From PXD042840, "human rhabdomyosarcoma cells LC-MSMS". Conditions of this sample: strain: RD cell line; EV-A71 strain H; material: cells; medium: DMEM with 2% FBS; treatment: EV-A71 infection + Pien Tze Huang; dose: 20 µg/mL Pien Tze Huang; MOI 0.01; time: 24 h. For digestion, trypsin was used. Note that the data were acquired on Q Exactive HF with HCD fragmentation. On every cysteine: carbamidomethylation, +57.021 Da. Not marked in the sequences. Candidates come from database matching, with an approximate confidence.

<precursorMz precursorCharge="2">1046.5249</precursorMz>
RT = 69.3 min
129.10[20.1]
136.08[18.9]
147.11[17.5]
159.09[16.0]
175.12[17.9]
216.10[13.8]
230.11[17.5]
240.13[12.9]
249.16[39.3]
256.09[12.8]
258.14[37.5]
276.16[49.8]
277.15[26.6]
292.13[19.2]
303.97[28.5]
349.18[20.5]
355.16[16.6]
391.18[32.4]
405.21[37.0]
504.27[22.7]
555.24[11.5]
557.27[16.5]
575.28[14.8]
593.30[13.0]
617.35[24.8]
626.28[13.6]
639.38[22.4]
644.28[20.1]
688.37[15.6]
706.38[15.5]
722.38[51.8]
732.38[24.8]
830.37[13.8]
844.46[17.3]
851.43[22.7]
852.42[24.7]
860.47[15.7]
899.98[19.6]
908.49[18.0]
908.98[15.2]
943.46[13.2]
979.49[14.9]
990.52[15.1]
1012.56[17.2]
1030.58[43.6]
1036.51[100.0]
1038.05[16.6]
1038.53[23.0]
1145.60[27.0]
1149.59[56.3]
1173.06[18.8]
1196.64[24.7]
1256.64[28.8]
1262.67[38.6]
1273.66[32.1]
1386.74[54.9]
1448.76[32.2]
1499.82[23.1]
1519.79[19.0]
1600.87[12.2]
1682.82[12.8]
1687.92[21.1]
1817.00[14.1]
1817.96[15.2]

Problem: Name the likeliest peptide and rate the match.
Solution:
1. DASVAEAWLLGQEPYLSSR - 0.99

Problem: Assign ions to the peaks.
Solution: immonium Y = 136.08, immonium W = 159.09, y1+ = 175.12, int. ASV-H2O = 240.13, b3-H2O+ = 256.09, int. ASV = 258.14, y3+ = 349.18, b4-H2O+ = 355.16, b6-H2O+ = 555.24, b7-H2O+ = 626.28, y6+ = 722.38, b8+ = 830.37, y7+ = 851.43, b9+ = 943.46, y8+ = 979.49, y9+ = 1036.51, b10-H2O+ = 1038.53, y10+ = 1149.59, y11+ = 1262.67, y12+ = 1448.76, y13+ = 1519.79
Likely interfering peptide: LYQSTLLQDGLKDLLDEK (2+, m/z 1046.57): y1+ = 147.11, y2+ = 276.16, b2+ = 277.15, y3+ = 391.18, b3+ = 405.21, y4+ = 504.27, b5+ = 593.30, y5+ = 617.35, b6+ = 706.38, y6+ = 732.38, y7+ = 860.47, y9+ = 1030.58, y10+ = 1145.60, y11+ = 1273.66, y12+ = 1386.74, y15+ = 1687.92